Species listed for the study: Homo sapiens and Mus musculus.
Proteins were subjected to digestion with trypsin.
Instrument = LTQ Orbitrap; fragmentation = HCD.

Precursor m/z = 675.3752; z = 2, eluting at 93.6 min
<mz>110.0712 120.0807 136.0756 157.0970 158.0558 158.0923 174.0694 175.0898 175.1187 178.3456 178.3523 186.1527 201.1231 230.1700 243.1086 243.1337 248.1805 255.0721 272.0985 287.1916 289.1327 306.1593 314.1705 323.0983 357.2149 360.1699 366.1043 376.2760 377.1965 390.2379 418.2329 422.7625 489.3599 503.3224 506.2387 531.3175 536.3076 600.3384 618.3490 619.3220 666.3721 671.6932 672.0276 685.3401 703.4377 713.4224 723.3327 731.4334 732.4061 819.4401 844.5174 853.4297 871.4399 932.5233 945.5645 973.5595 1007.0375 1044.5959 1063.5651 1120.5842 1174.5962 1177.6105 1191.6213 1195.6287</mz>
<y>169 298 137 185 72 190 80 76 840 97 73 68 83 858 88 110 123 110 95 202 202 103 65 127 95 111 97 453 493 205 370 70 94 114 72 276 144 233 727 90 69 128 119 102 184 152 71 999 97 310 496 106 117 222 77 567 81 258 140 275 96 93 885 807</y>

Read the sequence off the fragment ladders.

Taking the precursor at m/z 675.3752 with its charge of 2+, we get a neutral mass of 1348.736 Da.

y-ion ladder, read starting at the C-terminus, from H2O plus a proton (19.018):
y1 175.1187: +156.1009 = R
y2 306.1593: +131.0406 = M
y3 377.1965: +71.0372 = A
y4 506.2387: +129.0422 = E
y5 619.3220: +113.0833 = L/I
y6 732.4061: +113.0841 = L/I
y7 819.4401: +87.0340 = S
y8 932.5233: +113.0832 = L/I
y9 1063.5651: +131.0418 = M
Whole peptide (MH+) minus the last y ion: 286.18 = G with the terminal +229.16

b series | from N-terminus | start H+ (1.007):
b1 287.1916: +286.1843 = G with the terminal +229.16
b2 418.2329: +131.0413 = M
b3 531.3175: +113.0846 = L/I
b4 618.3490: +87.0315 = S
b5 731.4334: +113.0844 = L/I
b6 844.5174: +113.0840 = L/I
b7 973.5595: +129.0421 = E
b8 1044.5959: +71.0364 = A
Taking water and the last b ion from MH+ leaves 287.14 = tentatively M + R, or T + W, order unknown

With a calculated mass of 1348.741 Da, [+229.1629]-GMISLLEAMR is the matched peptide. The ladders do not distinguish L from I.

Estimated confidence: 99%
Explained peaks: y1+ +R (175.1187) | y2+ +M (306.1593) | y3+ +A (377.1965) | y4+ +E (506.2387) | y5+ +L (619.3220) | y6+ +L (732.4061) | y7+ +S (819.4401) | y8+ +I (932.5233) | y9+ +M (1063.5651) | b1+ +[+229.1629]-G (287.1916) | b2+ +M (418.2329) | b3+ +I (531.3175) | b4+ +S (618.3490) | b5+ +L (731.4334) | b6+ +L (844.5174) | b7+ +E (973.5595) | b8+ +A (1044.5959) | y1-NH3+ (158.0923) | y2-NH3+ (289.1327) | y3-NH3+ (360.1699) | b4-H2O+ (600.3384) | b5-H2O+ (713.4224) | a2+ (390.2379) | a3+ (503.3224) | a5+ (703.4377) | a7+ (945.5645) | p-H2O++ (666.3721) | internal-IS (201.1231) | internal-LE (243.1337) | internal-LEA (314.1705) | tag ion (230.1700)